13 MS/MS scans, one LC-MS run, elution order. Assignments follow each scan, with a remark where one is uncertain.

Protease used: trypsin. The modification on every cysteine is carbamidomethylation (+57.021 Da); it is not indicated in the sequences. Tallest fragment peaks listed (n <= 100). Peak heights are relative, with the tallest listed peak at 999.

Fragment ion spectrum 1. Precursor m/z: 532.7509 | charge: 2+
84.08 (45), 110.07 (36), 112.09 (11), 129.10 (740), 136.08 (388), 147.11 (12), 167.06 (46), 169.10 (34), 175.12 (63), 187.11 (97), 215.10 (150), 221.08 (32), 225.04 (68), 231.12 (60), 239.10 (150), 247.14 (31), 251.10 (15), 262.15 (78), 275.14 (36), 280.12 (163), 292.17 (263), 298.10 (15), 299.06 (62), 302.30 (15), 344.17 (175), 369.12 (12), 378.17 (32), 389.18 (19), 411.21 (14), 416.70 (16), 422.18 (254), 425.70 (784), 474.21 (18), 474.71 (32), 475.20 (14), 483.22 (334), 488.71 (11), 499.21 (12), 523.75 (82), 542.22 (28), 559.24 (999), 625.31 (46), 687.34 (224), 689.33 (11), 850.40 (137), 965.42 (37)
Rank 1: VDYKHCSR 0.99
Modifications: only the fixed ones
Calculated mass: 1063.4869 Da
Species: Homo sapiens
Observed mass: 1063.487 Da
Order taken from the database: none
Matched peaks: 175.12 is y1, 262.15 is y2, 422.18 is y3, 559.24 is y4, 280.12 is y4++, 687.34 is y5, 344.17 is y5++, 850.40 is y6, 425.70 is y6++, 965.42 is y7, 483.22 is y7++, 215.10 is b2, 378.17 is b3, 542.22 is y4-NH3, 416.70 is y6-H2O++, 474.21 is y7-H2O++, 474.71 is y7-NH3++, 625.31 is b5-H2O, 187.11 is a2, 523.75 is precursor-H2O++, 292.17 is int(YK), 298.10 is int(HC), 84.08 is imm(K-NH3), 110.07 is imm(H), 112.09 is imm(R-NH3), 136.08 is imm(Y)

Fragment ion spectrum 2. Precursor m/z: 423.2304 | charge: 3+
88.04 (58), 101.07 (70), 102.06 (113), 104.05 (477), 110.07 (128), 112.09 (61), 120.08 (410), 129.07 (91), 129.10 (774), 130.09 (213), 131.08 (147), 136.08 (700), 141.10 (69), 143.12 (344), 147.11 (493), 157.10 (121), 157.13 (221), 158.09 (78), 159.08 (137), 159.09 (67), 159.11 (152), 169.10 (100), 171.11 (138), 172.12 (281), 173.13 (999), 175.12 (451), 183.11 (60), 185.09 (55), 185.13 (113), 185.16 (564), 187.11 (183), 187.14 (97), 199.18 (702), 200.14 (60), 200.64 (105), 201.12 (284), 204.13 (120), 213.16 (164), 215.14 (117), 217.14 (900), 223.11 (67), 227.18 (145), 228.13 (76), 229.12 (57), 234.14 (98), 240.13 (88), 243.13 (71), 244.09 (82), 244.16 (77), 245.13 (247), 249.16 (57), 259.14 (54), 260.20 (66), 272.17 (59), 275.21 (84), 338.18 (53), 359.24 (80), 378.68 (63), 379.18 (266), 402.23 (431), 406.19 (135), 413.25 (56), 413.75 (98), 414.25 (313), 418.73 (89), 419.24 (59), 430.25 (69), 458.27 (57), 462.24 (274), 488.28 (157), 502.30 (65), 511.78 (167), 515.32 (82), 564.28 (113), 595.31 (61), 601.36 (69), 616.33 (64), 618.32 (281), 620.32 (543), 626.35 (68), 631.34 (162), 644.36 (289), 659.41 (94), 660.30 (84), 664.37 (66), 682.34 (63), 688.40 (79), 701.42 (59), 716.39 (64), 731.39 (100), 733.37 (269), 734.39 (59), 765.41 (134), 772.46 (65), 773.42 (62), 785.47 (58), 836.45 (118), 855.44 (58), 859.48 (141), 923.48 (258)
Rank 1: MLVSATEM(ox)LKK isolated at M+1 0.99
Modifications: oxidation on M8
Calculated mass: 1265.6723 Da
Observed mass: 1266.669 Da (M+1 peak)
Order taken from the database: M1-L2, E7-L9
Matched peaks: 147.11 is y1, 275.21 is y2, 664.37 is y5, 765.41 is y6, 836.45 is y7, 418.73 is y7++, 923.48 is y8, 462.24 is y8++, 511.78 is y9++, 245.13 is b2, 129.10 is y1-H2O, 130.09 is y1-NH3, 701.42 is y6-CH4SO, 772.46 is y7-CH4SO, 859.48 is y8-CH4SO, 430.25 is y8-CH4SO++, 217.14 is a2, 102.06 is imm(E), 104.05 is imm(M)

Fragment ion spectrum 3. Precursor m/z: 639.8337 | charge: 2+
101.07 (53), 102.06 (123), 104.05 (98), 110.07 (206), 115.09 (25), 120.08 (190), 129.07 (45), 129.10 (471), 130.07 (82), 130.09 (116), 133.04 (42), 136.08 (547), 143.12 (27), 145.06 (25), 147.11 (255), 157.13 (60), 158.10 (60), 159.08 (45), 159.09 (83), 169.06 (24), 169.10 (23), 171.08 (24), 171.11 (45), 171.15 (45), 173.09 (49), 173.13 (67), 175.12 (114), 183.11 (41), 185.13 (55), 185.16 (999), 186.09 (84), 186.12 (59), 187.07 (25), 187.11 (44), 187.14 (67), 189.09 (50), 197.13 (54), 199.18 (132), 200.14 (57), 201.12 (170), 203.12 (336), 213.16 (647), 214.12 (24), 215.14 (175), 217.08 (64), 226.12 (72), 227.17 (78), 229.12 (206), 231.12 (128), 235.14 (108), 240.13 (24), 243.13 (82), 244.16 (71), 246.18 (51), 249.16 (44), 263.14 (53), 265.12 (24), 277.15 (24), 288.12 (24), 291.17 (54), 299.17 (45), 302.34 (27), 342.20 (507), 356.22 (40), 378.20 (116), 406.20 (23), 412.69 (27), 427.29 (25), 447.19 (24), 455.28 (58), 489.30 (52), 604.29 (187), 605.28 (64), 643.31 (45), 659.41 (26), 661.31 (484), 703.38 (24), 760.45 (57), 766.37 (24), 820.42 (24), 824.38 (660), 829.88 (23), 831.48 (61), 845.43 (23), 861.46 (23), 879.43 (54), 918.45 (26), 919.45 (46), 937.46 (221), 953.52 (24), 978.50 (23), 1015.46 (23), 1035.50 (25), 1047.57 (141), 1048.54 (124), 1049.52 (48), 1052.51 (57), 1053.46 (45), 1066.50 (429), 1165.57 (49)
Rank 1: IVEIYGPESSGK 0.90
Modifications: none
Calculated mass: 1277.6503 Da
Observed mass: 1277.653 Da
Order taken from the database: P7-E8, S10-G11
Matched peaks: 147.11 is y1, 291.17 is y3, 378.20 is y4, 604.29 is y6, 661.31 is y7, 824.38 is y8, 412.69 is y8++, 937.46 is y9, 1066.50 is y10, 1165.57 is y11, 213.16 is b2, 342.20 is b3, 455.28 is b4, 129.10 is y1-H2O, 130.09 is y1-NH3, 186.12 is y2-H2O, 187.11 is y2-NH3, 643.31 is y7-H2O, 919.45 is y9-H2O, 185.16 is a2, 427.29 is a4, 145.06 is int(SG), 189.09 is int(ES-CO), 201.12 is int(VE-CO), 215.14 is int(EI-CO), 217.08 is int(ES), 229.12 is int(VE), 243.13 is int(EI), 249.16 is int(IY-CO), 277.15 is int(IY), 406.20 is int(EIY), 447.19 is int(YGPE), 102.06 is imm(E), 136.08 is imm(Y)

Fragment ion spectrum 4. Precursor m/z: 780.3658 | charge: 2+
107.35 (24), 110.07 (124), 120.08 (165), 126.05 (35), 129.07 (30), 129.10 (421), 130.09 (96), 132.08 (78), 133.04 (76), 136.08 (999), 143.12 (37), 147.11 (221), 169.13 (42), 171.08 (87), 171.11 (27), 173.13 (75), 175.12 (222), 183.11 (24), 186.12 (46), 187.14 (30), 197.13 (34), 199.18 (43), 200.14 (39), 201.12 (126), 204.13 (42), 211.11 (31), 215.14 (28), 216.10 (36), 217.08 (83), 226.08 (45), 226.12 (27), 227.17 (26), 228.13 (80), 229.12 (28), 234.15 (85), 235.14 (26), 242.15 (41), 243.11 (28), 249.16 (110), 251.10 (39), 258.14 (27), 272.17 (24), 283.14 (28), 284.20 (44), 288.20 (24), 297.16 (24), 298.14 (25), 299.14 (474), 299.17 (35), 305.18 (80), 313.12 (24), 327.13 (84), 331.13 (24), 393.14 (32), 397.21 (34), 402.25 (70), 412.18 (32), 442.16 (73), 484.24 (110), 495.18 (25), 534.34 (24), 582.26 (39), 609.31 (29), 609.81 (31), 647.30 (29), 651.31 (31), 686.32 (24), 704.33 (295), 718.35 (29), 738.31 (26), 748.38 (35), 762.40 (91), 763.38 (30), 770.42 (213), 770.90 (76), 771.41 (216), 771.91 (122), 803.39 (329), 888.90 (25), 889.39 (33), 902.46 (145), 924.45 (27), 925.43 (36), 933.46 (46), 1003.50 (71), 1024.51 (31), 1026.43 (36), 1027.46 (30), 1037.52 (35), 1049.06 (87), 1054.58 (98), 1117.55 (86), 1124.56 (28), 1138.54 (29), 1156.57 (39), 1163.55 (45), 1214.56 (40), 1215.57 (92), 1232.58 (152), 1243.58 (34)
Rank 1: YYN(deam)NTVVGYSYSK isolated at M+1 0.90
Modifications: deamidation on N3
Calculated mass: 1557.6987 Da
Observed mass: 1558.717 Da (M+1 peak)
Order taken from the database: none
Matched peaks: 147.11 is y1, 234.15 is y2, 397.21 is y3, 484.24 is y4, 647.30 is y5, 704.33 is y6, 803.39 is y7, 902.46 is y8, 1003.50 is y9, 1117.55 is y10, 1232.58 is y11, 327.13 is b2, 442.16 is b3, 129.10 is y1-H2O, 130.09 is y1-NH3, 686.32 is y6-H2O, 1214.56 is y11-H2O, 1215.57 is y11-NH3, 738.31 is b6-H2O, 299.14 is a2, 173.13 is int(TV-CO), 183.11 is int(TV-H2O), 201.12 is int(TV), 216.10 is int(NT), 251.10 is int(YS), 313.12 is int(N(deam)NT-H2O), 331.13 is int(N(deam)NT), 393.14 is int(YN(deam)N), 136.08 is imm(Y)

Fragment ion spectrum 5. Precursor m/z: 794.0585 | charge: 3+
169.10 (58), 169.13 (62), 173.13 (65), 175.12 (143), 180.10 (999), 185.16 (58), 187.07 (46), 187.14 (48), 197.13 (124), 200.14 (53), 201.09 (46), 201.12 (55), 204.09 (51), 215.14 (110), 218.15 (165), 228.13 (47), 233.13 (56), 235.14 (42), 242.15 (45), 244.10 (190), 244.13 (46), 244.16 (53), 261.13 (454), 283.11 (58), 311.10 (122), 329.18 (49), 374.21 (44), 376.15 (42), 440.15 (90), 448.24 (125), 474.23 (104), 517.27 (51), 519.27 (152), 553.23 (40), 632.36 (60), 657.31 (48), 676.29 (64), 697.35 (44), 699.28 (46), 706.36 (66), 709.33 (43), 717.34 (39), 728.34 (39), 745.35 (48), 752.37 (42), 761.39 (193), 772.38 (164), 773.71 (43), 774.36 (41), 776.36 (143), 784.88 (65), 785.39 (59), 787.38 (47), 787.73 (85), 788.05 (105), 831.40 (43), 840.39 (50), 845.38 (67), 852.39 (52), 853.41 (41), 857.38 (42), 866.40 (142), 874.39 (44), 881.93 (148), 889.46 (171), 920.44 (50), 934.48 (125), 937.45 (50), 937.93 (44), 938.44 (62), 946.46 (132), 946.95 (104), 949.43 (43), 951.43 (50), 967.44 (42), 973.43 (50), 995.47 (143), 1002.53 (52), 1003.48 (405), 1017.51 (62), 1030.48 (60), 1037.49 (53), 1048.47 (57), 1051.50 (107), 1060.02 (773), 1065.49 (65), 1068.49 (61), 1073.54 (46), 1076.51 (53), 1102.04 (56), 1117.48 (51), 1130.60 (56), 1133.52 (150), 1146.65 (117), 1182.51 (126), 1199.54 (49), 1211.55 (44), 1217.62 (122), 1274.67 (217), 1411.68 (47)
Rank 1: IM(ox)LNETSYHGSGAIQEIATEAK isolated at M+1 0.99
Modifications: oxidation on M2
Calculated mass: 2378.1424 Da
Observed mass: 2379.154 Da (M+1 peak)
Order taken from the database: S7-Y8, G12-A13, T19-E20, A21-K22
Matched peaks: 218.15 is y2, 448.24 is y4, 519.27 is y5, 632.36 is y6, 761.39 is y7, 889.46 is y8, 1002.53 is y9, 1130.60 is y11, 1217.62 is y12, 1274.67 is y13, 706.36 is y14++, 831.40 is y16++, 881.93 is y17++, 946.46 is y18++, 1003.48 is y19++, 1060.02 is y20++, 1133.52 is y21++, 261.13 is b2, 374.21 is b3, 874.39 is b16++, 200.14 is y2-H2O, 201.12 is y2-NH3, 329.18 is y3-H2O, 697.35 is y14-H2O++, 937.45 is y18-H2O++, 937.93 is y18-NH3++, 1051.50 is y20-NH3++, 197.13 is b2-CH4SO, 233.13 is a2, 787.73 is precursor-H2O+++, 788.05 is precursor-NH3+++, 201.09 is int(EA), 228.13 is int(LN), 242.15 is int(IQ)

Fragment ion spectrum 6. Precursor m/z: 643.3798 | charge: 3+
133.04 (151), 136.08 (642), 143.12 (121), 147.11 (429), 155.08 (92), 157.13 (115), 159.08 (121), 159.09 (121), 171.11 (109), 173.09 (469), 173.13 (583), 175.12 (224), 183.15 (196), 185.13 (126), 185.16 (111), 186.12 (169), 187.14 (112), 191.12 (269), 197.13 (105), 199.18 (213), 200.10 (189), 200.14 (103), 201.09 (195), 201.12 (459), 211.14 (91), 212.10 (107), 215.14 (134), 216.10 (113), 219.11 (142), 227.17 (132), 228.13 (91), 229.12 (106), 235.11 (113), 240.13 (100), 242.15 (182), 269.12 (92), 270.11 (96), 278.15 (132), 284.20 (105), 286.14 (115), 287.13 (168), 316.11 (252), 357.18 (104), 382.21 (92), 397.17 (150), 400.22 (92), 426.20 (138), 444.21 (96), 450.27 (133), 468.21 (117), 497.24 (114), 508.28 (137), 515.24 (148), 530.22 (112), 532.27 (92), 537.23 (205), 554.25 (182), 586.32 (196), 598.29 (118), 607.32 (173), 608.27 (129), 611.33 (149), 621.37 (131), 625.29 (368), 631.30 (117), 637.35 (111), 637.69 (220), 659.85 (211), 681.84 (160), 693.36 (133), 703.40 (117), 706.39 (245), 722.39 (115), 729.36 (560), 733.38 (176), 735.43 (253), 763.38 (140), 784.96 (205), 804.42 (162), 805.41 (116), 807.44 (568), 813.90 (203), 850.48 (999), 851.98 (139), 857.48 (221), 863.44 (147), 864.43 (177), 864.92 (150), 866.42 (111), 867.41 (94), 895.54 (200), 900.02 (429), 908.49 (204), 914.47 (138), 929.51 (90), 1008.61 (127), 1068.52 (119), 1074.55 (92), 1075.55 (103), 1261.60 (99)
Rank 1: KVMVALREPSLGPVFGVK isolated at M+1 0.80
Observed mass: 1927.118 Da (M+1 peak)
Matched peaks: 147.11 is y1, 450.27 is y4, 735.43 is y14++, 784.96 is y15++, 850.48 is y16++, 900.02 is y17++, 211.14 is b2-NH3

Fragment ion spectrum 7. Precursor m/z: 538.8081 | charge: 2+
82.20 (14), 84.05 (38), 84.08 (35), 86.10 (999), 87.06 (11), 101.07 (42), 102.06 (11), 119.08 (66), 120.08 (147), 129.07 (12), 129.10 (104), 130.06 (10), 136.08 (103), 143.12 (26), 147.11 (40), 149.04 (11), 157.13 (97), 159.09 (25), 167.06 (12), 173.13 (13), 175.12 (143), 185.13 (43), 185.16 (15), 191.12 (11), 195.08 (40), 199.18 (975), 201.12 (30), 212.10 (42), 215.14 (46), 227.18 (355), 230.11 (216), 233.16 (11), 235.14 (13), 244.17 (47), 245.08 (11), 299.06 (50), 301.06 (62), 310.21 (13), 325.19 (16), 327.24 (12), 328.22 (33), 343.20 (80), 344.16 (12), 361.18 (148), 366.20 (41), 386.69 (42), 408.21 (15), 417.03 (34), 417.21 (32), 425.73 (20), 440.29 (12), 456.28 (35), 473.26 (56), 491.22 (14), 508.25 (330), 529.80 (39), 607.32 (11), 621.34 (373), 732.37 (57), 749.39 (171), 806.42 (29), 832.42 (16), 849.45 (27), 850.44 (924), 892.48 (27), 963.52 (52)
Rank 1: not identified
Observed mass: 1075.602 Da

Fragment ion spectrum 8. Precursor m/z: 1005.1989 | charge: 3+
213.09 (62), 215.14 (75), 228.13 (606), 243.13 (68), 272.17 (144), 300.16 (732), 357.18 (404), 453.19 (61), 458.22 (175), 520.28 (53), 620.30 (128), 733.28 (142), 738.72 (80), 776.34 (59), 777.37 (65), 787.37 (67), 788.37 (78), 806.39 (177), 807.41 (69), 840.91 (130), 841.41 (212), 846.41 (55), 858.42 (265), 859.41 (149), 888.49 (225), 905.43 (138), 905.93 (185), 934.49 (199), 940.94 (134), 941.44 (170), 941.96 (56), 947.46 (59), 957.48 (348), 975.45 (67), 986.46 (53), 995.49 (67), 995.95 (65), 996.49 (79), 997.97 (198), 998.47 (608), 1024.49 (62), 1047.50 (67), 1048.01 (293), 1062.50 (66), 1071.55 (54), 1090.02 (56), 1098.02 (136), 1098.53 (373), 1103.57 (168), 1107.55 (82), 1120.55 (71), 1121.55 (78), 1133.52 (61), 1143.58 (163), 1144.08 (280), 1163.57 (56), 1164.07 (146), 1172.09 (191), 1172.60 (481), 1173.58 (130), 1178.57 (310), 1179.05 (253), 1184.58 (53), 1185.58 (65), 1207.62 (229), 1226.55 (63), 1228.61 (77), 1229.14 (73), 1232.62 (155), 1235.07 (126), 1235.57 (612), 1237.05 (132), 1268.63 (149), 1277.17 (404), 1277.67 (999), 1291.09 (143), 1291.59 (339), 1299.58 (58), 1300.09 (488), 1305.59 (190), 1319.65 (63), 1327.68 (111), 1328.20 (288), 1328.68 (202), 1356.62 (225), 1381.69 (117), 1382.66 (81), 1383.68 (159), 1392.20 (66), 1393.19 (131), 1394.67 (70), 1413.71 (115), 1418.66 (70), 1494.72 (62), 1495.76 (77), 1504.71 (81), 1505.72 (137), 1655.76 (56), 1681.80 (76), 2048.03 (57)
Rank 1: NLETPIGPAAGPHTQLTQNIVASYYAGAR isolated at M+3 0.55; or NLETPIGPAAGPHTQLTQN(deam)IVASYYAGAR isolated at M+2 0.25
A deamidated peptide is hard to tell from a heavier isotope of the unmodified one.
Observed mass: 3012.575 Da (M+3 peak)
Matched peaks for the first candidate: 787.37 is y7, 858.42 is y8, 957.48 is y9, 1413.71 is y13, 995.49 is y18++, 1143.58 is y22++, 1172.09 is y23++, 1277.17 is y25++, 1327.68 is y26++, 1392.20 is y27++, 228.13 is b2, 357.18 is b3, 458.22 is b4, 1163.57 is y23-NH3++, 1268.63 is y25-NH3++, 1383.68 is y27-NH3++, 1103.57 is b22-H2O++, 1228.61 is b24-H2O++, 1229.14 is b24-NH3++, 1144.08 is y22++ isotope, 1164.07 is y23-NH3++ isotope, 1172.60 is y23++ isotope, 1277.67 is y25++ isotope

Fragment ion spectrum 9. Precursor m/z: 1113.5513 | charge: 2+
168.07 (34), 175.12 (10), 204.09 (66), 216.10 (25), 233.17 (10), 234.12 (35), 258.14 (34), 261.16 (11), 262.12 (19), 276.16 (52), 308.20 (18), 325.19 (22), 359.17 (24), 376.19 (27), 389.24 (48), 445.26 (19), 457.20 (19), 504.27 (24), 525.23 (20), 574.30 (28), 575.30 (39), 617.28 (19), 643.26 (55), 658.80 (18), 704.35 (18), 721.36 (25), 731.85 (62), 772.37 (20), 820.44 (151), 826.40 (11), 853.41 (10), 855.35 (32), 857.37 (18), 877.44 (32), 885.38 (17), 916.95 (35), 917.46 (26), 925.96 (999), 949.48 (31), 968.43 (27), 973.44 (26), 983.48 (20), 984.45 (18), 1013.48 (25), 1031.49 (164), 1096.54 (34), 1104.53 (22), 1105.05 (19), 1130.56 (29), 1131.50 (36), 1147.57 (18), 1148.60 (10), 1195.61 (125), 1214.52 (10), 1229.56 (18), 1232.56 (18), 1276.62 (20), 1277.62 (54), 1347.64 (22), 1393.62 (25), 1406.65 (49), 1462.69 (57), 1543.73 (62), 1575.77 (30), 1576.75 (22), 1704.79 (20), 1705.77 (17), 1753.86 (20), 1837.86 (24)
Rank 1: unidentified
Observed mass: 2225.088 Da

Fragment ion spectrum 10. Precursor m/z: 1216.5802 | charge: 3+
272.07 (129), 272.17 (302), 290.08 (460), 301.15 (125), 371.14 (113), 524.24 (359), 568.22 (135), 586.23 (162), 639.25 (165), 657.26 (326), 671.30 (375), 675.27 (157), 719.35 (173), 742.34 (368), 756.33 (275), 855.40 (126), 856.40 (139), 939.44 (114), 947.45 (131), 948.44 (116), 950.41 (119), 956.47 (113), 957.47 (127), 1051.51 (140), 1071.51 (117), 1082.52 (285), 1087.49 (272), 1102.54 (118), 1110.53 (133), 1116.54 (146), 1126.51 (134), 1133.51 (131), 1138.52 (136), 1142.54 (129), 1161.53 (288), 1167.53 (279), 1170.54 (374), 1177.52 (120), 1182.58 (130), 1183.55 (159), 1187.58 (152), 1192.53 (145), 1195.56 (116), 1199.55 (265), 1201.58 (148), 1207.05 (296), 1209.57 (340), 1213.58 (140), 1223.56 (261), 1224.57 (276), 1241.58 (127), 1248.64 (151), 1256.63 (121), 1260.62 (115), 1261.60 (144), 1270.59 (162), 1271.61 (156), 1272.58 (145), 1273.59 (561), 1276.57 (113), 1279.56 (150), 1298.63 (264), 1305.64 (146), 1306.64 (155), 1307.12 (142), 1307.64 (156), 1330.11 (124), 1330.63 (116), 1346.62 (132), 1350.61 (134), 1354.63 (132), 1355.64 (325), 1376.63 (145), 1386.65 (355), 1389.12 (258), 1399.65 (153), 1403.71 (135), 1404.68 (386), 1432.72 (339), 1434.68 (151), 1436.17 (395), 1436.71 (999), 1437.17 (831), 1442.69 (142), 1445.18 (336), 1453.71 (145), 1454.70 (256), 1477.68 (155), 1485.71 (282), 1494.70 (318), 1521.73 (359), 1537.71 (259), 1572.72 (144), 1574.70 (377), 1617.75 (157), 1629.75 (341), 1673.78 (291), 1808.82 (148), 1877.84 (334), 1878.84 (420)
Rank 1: ECINTAVVNIVNGADKESALQEAQDTLAFKM(ox)TE with a sodium ion in place of a proton (+21.982 Da) (unlocalised) 0.40
Observed mass: 3646.719 Da
Matched peaks: 524.24 is y4, 671.30 is y5, 742.34 is y6, 956.47 is y8, 1071.51 is y9, 1199.55 is y10, 1270.59 is y11, 1399.65 is y12, 856.40 is y15++, 1207.05 is y22++, 1477.68 is b14, 1346.62 is b25++, 1453.71 is b27++, 939.44 is y8-NH3, 1574.70 is b15-H2O, 1116.54 is b21-NH3++, 1445.18 is b27-NH3++, 1617.75 is b30-H2O++, 957.47 is y8 isotope

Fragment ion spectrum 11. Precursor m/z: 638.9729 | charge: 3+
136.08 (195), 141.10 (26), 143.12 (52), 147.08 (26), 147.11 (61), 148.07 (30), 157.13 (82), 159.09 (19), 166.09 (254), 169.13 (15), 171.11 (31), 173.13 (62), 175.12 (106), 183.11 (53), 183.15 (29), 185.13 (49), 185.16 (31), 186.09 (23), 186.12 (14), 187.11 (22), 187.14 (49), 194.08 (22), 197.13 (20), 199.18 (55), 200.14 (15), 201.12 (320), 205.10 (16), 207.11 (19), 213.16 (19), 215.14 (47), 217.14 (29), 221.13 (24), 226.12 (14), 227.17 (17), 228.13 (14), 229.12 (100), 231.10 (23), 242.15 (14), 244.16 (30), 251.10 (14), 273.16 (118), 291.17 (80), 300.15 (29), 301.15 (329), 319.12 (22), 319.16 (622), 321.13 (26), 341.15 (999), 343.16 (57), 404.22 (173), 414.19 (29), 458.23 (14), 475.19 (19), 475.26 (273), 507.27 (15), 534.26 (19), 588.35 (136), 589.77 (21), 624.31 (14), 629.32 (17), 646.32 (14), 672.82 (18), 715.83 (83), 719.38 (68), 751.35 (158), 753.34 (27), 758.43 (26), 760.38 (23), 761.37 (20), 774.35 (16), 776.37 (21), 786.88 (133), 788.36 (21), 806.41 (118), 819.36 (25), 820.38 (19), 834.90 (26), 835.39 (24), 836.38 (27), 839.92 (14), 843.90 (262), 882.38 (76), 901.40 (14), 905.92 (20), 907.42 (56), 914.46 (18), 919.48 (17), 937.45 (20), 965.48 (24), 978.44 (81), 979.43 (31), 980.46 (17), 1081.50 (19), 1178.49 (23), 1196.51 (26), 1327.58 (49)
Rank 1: DLNAASLEAAMSMIAGTAR with a sodium ion in place of a proton (+21.982 Da); the site is not settled 0.45; or DLNAASIEAAMSMIAGTAR, carrying a sodium ion in place of a proton (+21.982 Da) at an undetermined site 0.45
These differ only by I and L, which have the same mass.
Observed mass: 1913.897 Da
Matched peaks for the first candidate: 175.12 is y1, 404.22 is y4, 475.26 is y5, 588.35 is y6, 719.38 is y7, 806.41 is y8, 937.45 is y9, 715.83 is y14++, 751.35 is y15++, 786.88 is y16++, 843.90 is y17++, 229.12 is b2, 343.16 is b3, 414.19 is b4, 836.38 is b8, 907.42 is b9, 978.44 is b10, 1196.51 is b12, 1327.58 is b13, 458.23 is y5-NH3, 834.90 is y17-H2O++, 835.39 is y17-NH3++, 819.36 is b8-NH3, 1178.49 is b12-H2O, 201.12 is a2, 242.15 is int(IAG)

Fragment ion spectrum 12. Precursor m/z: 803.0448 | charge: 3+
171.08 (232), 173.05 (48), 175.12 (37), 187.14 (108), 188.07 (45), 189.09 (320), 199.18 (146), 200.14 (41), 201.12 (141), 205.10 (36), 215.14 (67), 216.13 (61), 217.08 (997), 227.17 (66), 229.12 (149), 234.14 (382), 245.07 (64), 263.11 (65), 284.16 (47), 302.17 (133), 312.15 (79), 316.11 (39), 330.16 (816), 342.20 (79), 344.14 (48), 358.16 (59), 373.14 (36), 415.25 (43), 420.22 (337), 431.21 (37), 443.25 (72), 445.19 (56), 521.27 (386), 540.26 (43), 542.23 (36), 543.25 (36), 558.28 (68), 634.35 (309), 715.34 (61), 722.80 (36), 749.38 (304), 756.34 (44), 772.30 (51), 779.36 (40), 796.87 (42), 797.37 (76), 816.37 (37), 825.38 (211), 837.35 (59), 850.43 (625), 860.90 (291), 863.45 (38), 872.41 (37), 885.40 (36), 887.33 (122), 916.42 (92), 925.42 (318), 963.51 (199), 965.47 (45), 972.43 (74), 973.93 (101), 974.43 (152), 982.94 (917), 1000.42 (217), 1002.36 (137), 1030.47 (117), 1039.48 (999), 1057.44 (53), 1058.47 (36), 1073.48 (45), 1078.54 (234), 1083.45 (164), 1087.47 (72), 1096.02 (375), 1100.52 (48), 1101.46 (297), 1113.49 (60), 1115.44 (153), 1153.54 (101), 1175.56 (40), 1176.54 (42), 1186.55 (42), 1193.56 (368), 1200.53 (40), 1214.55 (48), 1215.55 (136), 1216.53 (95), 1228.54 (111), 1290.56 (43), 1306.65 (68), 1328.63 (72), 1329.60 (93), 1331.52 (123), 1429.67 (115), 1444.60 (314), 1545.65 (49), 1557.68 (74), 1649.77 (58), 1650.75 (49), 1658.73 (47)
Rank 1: no confident match
Observed mass: 2406.113 Da

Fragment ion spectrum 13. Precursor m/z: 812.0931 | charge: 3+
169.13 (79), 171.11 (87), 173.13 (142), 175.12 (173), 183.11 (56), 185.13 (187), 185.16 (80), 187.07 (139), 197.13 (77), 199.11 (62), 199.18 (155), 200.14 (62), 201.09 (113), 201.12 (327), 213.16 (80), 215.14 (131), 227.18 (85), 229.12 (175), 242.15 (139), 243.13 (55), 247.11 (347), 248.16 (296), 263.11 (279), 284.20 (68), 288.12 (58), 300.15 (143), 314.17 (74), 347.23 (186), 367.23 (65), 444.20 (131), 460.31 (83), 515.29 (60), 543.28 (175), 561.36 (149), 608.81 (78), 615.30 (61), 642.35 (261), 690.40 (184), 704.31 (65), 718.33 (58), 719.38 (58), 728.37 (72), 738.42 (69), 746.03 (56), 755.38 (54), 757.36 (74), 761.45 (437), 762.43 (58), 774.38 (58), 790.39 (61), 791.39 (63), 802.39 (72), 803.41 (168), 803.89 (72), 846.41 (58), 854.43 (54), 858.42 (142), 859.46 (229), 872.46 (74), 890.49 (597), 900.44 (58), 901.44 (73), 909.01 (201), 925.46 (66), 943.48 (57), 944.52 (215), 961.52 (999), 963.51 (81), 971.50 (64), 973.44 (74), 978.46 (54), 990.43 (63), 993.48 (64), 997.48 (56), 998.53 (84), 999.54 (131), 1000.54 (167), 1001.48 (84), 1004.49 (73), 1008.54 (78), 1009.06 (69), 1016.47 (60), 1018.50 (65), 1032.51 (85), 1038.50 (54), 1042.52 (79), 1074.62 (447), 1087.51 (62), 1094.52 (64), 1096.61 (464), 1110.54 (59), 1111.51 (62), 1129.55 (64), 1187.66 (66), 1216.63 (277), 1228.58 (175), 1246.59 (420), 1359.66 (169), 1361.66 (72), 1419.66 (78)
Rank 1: LSQDVVDTTTGEILAEAETLVTK isolated at M+1 0.99
Modifications: none
Calculated mass: 2432.2534 Da
Observed mass: 2433.257 Da (M+1 peak)
Order taken from the database: L1-S2, Q3-D4, T9-E12, T22-K23
Matched peaks: 248.16 is y2, 347.23 is y3, 460.31 is y4, 561.36 is y5, 690.40 is y6, 761.45 is y7, 890.49 is y8, 961.52 is y9, 1074.62 is y10, 201.12 is b2, 444.20 is b4, 543.28 is b5, 642.35 is b6, 757.36 is b7, 858.42 is b8, 1246.59 is b12, 1359.66 is b13, 872.46 is y8-H2O, 183.11 is b2-H2O, 1042.52 is b10-H2O, 1228.58 is b12-H2O, 173.13 is a2, 515.29 is a5, 185.13 is int(LA), 185.16 is int(LV-CO), 187.07 is int(GE), 197.13 is int(TL-H2O), 199.18 is int(IL-CO), 201.09 is int(AE), 213.16 is int(LV), 215.14 is int(TL), 227.18 is int(IL), 243.13 is int(EI), 288.12 is int(TGE), 300.15 is int(GEI), 314.17 is int(DVV)